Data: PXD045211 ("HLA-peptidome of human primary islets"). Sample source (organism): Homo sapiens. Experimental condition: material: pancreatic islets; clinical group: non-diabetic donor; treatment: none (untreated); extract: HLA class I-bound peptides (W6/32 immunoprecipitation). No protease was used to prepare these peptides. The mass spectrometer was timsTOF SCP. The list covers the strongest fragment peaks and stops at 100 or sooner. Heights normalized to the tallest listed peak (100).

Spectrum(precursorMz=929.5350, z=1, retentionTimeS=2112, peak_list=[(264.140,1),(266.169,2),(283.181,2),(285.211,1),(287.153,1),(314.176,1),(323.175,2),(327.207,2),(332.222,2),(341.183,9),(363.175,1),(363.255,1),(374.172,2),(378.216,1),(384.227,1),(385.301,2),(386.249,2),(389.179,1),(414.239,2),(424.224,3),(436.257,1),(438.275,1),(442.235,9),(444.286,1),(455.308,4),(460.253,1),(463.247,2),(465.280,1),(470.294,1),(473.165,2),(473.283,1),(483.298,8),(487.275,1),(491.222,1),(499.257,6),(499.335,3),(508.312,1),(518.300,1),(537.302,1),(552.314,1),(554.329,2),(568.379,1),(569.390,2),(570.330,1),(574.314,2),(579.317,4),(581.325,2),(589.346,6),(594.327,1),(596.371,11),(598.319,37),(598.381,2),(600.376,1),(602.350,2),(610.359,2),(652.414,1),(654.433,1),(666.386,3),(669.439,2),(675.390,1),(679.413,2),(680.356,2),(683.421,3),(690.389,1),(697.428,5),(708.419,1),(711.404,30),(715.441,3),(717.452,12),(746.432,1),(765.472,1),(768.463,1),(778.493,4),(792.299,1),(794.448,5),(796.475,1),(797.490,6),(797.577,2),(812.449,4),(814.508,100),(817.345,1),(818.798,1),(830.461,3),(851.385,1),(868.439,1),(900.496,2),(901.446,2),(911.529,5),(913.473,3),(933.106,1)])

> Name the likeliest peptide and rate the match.
DPKTGVLTV, very strong, 99%

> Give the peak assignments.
[(327.207, "internal PKT"), (332.222, "y3"), (341.183, "b3"), (384.227, "internal PKTG"), (414.239, "a4"), (424.224, "b4-H2O"), (442.235, "b4"), (470.294, "y5-H2O"), (483.298, "internal PKTGV"), (499.257, "b5"), (570.330, "a6"), (589.346, "y6"), (596.371, "internal PKTGVL"), (598.319, "b6"), (711.404, "b7"), (717.452, "y7"), (794.448, "b8-H2O"), (796.475, "y8-H2O"), (797.490, "y8-NH3"), (812.449, "b8"), (814.508, "y8"), (911.529, "parent-H2O")]

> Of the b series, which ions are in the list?
b3, b4, b5, b6, b7 and b8.